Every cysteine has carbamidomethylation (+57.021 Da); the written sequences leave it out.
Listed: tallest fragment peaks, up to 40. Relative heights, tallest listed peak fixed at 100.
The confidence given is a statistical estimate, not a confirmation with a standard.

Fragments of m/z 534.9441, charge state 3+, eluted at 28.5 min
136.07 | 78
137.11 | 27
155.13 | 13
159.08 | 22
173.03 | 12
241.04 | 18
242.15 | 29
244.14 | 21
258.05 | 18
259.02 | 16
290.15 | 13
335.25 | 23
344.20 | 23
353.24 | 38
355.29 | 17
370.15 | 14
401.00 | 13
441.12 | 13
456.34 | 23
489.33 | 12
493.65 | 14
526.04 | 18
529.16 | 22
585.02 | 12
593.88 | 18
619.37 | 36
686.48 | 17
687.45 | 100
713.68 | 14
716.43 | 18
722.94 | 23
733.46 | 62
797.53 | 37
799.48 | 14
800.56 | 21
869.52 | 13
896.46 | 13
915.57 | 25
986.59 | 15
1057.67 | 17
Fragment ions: 155.13: y1 +K[+8.0142]; 353.24: y3 +PT; 489.33: y4 +K[+8.0142]; 687.45: y6 +PT; 344.20: y6^2; 800.56: y7 +L; 401.00: y7^2; 915.57: y8 +D; 986.59: y9 +A; 1057.67: y10 +A; 593.88: y11^2 +E; 722.94: y13^2 +EE; 159.08: b2 +SA; 335.25: y3-H2O; 585.02: y11-H2O^2
Ranking: {"SAEEEAADLPTK[+8.0142]PTK[+8.0142]": "99%"}
Calculated monoisotopic mass: 1601.8119 Da; Error: -0.9 ppm; Bonds covered: 10 of 14; Order taken from the database: S1-A2, P10-T11, P13-T14

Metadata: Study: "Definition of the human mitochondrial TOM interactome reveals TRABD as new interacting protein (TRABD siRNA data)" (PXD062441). Sample origin: Homo sapiens. Cleaved with trypsin. Spectra were acquired by HCD fragmentation; the instrument was Orbitrap Ascend. Fragment tolerance: 0.5 m/z.